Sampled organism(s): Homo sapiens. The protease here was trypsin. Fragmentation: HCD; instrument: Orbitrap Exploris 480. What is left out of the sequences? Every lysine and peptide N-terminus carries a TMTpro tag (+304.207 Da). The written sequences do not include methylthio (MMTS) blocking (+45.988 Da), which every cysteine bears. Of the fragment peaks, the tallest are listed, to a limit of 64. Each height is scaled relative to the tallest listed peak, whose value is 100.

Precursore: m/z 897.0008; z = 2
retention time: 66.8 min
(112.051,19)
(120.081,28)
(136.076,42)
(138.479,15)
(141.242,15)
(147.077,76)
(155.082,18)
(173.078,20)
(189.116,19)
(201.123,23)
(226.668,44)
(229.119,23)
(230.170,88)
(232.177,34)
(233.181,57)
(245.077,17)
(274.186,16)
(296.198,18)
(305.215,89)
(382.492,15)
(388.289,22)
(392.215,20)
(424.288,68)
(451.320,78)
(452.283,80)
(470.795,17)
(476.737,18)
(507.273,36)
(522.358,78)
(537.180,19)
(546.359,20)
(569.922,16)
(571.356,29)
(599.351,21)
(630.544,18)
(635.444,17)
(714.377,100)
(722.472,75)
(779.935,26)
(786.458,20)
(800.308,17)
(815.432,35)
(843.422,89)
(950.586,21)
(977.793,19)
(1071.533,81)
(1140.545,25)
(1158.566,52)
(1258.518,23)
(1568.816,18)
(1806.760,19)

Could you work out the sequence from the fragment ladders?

Converting the precursor at m/z 897.0008 (2+) to neutral mass gives 1791.987 Da.

y series, read from the C-terminus, starting from water plus a proton (19.018):
y1 451.320: +432.302 = K(+304.21)
y2 522.358: +71.038 = A
y3 635.444: +113.086 = L/I
y4 722.472: +87.028 = S
y6 950.586: +228.114 = a gap that may be D + L/I, or E + V (this step gives no order)
Difference between MH+ and the last y ion: 842.41 = a gap (residues unknown)

b series (read from the N-terminus; start 1.007, a proton):
b1 452.283: +451.276 = F with the terminal +304.21
b2 599.351: +147.068 = F
b3 714.377: +115.026 = D
b4 843.422: +129.045 = E
b6 1071.533: +228.111 = a gap that may be D + L/I, or E + V, or M + P (this step gives no order)
b7 1158.566: +87.033 = S
From the final b ion to the whole peptide (MH+ minus water): 616.42 = a gap (residues unknown)

Sequence with mass gaps: FFDE<gap 228.111>SLAK. Mass does not tell L from I, so L stands for either.

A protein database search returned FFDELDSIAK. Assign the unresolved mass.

LD accounts for the 228.111 gap (calc. 228.111).
Whole peptide: calculated 1791.990 Da, measured 1791.987.

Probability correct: 99%
Peaks accounted for: F immonium at 120.08, internal-SI at 201.12, internal-LD at 229.12, internal-DE at 245.08, tag ion at 305.22, a1 at 424.29, y1 at 451.32, b1 at 452.28, y2 at 522.36, a2 at 571.36, b2 at 599.35, y3 at 635.44, b3 at 714.38, y4 at 722.47, a4 at 815.43, b4 at 843.42, y6 at 950.59, b6 at 1071.53, b7-H2O at 1140.55, b7 at 1158.57